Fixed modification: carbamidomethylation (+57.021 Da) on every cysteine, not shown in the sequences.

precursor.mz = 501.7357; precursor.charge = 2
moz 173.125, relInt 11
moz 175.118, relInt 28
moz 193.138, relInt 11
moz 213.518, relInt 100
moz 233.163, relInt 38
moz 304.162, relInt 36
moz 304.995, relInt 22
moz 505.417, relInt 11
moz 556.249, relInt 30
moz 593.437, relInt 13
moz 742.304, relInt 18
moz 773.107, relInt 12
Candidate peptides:
1) FLADHDER, 99%
Chemical formula: C43H63N13O15
Calculated monoisotopic mass: 1001.4567 Da
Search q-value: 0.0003
Source protein: Universal stress protein Rv2624c (Rv2624c, P9WFD5)
Protein's organism: Mycobacterium tuberculosis
Assigned peaks: y1 = 175.118 | y2 = 304.162 | y4 = 556.249 | y6 = 742.304 | a2 = 233.163

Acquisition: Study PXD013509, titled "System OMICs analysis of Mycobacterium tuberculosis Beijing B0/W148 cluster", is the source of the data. Sample origin: Mycobacterium tuberculosis. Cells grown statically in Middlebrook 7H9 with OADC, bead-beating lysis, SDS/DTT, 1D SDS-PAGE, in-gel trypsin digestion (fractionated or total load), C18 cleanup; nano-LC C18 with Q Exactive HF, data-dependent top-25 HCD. The sample: material: cells; medium: Middlebrook 7H9 with OADC; extract: whole-cell lysate, in-gel trypsin digest. Digestion of the proteins employed trypsin.